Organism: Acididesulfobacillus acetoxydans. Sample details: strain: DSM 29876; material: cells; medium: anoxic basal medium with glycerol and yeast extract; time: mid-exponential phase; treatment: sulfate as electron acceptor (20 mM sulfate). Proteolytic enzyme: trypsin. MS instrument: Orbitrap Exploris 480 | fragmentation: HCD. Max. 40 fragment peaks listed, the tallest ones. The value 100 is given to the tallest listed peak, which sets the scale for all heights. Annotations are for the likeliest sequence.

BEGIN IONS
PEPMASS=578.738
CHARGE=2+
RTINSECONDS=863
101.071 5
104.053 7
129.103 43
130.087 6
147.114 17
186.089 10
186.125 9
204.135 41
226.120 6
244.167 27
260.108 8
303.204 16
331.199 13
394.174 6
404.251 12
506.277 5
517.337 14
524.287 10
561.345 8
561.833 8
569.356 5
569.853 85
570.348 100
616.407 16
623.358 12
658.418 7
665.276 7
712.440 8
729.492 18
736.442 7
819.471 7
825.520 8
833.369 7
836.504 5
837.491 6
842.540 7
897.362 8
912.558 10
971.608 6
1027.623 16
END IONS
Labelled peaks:
665.276  y5
897.362  y7 +MT
260.108  b2 +MQ
833.369  y7-CH4SO
101.071  imm. Q
104.053  imm. M
Best hit: MQMTPMDM(ox)R (confidence 0.45); MQMTPM(ox)DMR (confidence 0.40); something else (confidence 0.15)
The fragments leave the site open.
Neutral mass: 1155.461 Da
Another precursor seems to contribute: KGQAITLISPK, charge 2, m/z 578.36; its peaks: y1 147.114, b2 186.125, y2 244.167, y3 331.199, y6 658.418, b7 712.440, b8 825.520, y8 842.540